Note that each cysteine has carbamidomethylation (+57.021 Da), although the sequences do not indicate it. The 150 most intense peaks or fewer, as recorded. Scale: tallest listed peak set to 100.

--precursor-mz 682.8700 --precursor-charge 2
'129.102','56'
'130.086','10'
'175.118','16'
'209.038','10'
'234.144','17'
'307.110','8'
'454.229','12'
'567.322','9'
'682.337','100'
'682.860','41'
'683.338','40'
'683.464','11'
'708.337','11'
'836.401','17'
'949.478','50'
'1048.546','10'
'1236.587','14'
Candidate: KSTVLQQQYNR (very strong)
Modifications: none; Elemental formula: C58H97N19O19; Calculated monoisotopic mass: 1363.7208 Da; Precursor error: +3.4 ppm; Protein: Talin-1 (TLN1, Q9Y490); Protein positions: 428-438
Fragment ions:
y1: 175.118
p(2+): 682.860
y5: 708.337
y6: 836.401
y7: 949.478
y8: 1048.546

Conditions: The specimen is from Homo sapiens. Sample details: run type: fraction series; material: kidney cortex biopsy, pooled; fraction: gel slice 08. The proteins were cleaved with trypsin. Spectra from Q Exactive HF.